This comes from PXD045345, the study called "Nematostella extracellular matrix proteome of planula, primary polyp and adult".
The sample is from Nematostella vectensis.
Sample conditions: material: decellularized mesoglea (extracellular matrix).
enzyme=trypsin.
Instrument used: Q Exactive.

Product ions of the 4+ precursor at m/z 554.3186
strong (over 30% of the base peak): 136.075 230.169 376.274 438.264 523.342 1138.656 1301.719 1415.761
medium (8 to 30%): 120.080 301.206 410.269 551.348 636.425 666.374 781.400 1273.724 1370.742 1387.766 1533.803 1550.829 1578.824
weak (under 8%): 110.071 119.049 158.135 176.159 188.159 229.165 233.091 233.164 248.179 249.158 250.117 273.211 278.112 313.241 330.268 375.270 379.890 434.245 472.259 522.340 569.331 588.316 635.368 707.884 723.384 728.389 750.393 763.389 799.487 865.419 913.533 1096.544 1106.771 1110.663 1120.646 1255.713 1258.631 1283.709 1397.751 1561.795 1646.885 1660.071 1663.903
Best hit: (tmt)-AHLDDK(tmt)YNYLFK(tmt) (firm)
Elemental formula: C96[13C]12H163N20[15N]3O26 | Monoisotopic mass: 2213.2453 Da | Intensity explained: 88% | Bonds covered: 11 of 11 | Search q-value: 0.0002 | Protein: Dystrophin (NEMVEDRAFT_v1g105253, A7S5C8)
Fragment matches: 523.342 = y2; 1415.761 = b8; 1138.656 = b6; 438.264 = b2; 136.075 = imm(Y); 230.169 = intact tag; 376.274 = y1; 1301.719 = b7; 666.374 = b4; 781.400 = b5; 636.425 = y3; 1273.724 = a7; 120.080 = imm(F); 410.269 = a2; 1578.824 = b9; 1550.829 = a9; 1387.766 = a8; 301.206 = b1; 551.348 = b3; 110.071 = imm(H); 1110.663 = a6; 799.487 = y4; 1646.885 = y9-NH3; 1561.795 = b9-NH3; 1397.751 = b8-H2O; 588.316 = internal DDK(tmt); 750.393 = internal DK(tmt)YN; 1120.646 = b6-H2O; 278.112 = internal YN; 250.117 = internal YN-CO; 635.368 = internal K(tmt)YN; 1663.903 = y9; 273.211 = a1; 763.389 = b5-H2O; 913.533 = y5; 1283.709 = b7-H2O